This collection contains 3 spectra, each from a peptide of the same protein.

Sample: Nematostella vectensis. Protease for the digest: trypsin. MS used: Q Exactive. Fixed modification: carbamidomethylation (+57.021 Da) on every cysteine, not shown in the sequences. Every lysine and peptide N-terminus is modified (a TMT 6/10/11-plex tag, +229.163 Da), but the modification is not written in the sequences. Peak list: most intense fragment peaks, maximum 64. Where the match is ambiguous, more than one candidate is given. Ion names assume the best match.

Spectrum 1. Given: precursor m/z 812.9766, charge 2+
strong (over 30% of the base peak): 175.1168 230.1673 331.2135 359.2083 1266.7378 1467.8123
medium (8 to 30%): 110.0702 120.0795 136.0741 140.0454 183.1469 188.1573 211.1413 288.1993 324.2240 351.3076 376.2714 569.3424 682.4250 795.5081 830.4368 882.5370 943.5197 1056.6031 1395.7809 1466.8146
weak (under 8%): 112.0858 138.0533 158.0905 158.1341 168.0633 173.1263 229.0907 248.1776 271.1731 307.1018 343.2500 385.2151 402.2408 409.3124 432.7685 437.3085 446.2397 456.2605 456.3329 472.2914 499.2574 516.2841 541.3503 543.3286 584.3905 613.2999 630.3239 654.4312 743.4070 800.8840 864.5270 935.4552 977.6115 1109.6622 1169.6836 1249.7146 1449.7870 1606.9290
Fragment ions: 175.1168: y1 +R, 288.1993: y2 +L, 402.2408: y3 +N, 516.2841: y4 +N, 630.3239: y5 +N, 743.4070: y6 +I, 830.4368: y7 +S, 943.5197: y8 +I, 1056.6031: y9 +L, 1169.6836: y10 +L, 1266.7378: y11 +P, 359.2083: b1 +E, 456.2605: b2 +P, 569.3424: b3 +L, 682.4250: b4 +L, 795.5081: b5 +I, 882.5370: b6 +S, 1109.6622: b8 +IN, 158.0905: y1-NH3, 271.1731: y2-NH3, 385.2151: y3-NH3, 499.2574: y4-NH3, 613.2999: y5-NH3, 1249.7146: y11-NH3, 864.5270: b6-H2O, 977.6115: b7-H2O, 331.2135: a1, 541.3503: a3, 654.4312: a4, 183.1469: int PL-CO, 211.1413: int PL, 229.0907: int NN, 324.2240: int PLL, 437.3085: int PLLI, 112.0858: Imm-R-NH3, 230.1673: intact tag
ID: EPLLISINNNLR - high

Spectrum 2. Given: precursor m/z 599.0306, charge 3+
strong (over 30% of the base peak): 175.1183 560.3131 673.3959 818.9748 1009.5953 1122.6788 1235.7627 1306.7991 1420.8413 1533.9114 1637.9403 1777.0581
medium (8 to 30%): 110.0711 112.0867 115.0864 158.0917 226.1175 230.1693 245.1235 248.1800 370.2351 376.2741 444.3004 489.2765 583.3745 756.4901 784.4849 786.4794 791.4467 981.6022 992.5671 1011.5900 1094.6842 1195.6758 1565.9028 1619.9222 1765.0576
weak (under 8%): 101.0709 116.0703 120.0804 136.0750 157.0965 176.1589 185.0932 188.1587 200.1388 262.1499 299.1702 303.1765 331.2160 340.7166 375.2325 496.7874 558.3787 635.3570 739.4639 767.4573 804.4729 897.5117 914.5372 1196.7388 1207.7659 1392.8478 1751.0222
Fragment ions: 175.1183: y1 +R, 262.1499: y2 +S, 375.2325: y3 +I, 489.2765: y4 +N, 560.3131: y5 +A, 673.3959: y6 +L, 786.4794: y7 +L, 914.5372: y8 +Q, 1011.5900: y9 +P, 1195.6758: y11 +PS, 331.2160: b1 +T, 444.3004: b2 +L, 784.4849: b5 +RPS, 1009.5953: b7 +PQ, 1122.6788: b8 +L, 1235.7627: b9 +L, 1306.7991: b10 +A, 1420.8413: b11 +N, 1533.9114: b12 +I, 158.0917: y1-NH3, 245.1235: y2-NH3, 897.5117: y8-NH3, 583.3745: b3-NH3, 340.7166: b4-NH3(2+), 992.5671: b7-NH3, 496.7874: b7-NH3(2+), 756.4901: a5, 981.6022: a7, 1094.6842: a8, 1207.7659: a9, 1392.8478: a11, 157.0965: int PS-CO, 185.0932: int PS, 226.1175: int PQ, 299.1702: int LAN, 101.0709: Imm-Q, 112.0867: Imm-R-NH3, 230.1693: intact tag
ID: TLRPSPQLLANISR - high

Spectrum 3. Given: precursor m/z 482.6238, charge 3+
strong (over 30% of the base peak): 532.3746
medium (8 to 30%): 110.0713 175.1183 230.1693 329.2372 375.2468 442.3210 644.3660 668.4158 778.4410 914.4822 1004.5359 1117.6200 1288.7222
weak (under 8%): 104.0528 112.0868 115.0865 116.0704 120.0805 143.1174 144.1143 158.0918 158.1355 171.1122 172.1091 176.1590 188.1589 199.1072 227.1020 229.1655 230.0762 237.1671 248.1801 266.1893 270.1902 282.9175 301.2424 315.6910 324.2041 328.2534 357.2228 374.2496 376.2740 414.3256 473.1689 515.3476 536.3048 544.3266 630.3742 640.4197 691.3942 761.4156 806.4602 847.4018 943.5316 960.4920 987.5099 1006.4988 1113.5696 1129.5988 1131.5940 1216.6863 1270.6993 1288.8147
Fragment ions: 175.1183: y1 +R, 532.3746: y2 +K, 324.2041: y3(2+) +D, 778.4410: y4 +M, 1004.5359: y6 +PE, 1117.6200: y7 +L, 329.2372: b1 +V, 442.3210: b2 +L, 668.4158: b4 +PE, 914.4822: b6 +MD, 158.0918: y1-NH3, 515.3476: y2-NH3, 630.3742: y3-NH3, 315.6910: y3-NH3(2+), 761.4156: y4-NH3, 987.5099: y6-NH3, 301.2424: a1, 414.3256: a2, 640.4197: a4, 199.1072: int PE-CO, 227.1020: int PE, 473.1689: int PEMD, 104.0528: Imm-M, 112.0868: Imm-R-NH3, 230.1693: intact tag
ID: VLPEMDKR - high

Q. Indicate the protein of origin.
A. CCR4-NOT transcription complex subunit 1 (NEMVEDRAFT_v1g90783, A7RRG5).